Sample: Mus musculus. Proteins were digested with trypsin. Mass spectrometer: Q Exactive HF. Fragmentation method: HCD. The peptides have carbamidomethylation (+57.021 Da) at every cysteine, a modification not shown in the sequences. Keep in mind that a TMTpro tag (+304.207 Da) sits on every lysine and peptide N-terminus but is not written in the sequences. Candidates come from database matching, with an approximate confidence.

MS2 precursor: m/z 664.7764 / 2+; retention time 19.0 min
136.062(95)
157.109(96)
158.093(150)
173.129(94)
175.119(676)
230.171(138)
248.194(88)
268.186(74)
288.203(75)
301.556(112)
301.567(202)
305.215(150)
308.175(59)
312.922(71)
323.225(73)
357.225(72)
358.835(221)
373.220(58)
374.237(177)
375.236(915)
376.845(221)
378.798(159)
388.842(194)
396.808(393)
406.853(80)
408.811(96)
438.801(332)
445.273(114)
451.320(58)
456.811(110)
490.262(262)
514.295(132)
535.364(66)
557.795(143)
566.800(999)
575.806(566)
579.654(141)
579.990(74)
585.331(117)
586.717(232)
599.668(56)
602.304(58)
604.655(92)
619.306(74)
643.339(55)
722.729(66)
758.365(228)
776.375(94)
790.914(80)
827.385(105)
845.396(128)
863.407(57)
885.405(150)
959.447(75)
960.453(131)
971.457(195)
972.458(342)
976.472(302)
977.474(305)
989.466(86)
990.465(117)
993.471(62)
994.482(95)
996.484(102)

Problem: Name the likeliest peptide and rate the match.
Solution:
* S[+79.9663]AS[+79.9663]EDSIR, confident

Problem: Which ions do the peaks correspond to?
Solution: 375.236 y3; 175.119 y1; 490.262 y4; 158.093 y1-NH3; 305.215 tag ion; 445.273 b2-H3PO4; 157.109 y1-H2O; 288.203 y2; 619.306 y5; 357.225 y3-H2O

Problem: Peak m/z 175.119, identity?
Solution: For m/z 175.119, the assignment is y1: the last residue (R), charge 1+.

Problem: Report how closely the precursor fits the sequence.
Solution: Theoretical m/z 664.7764; mass error 0.0 ppm.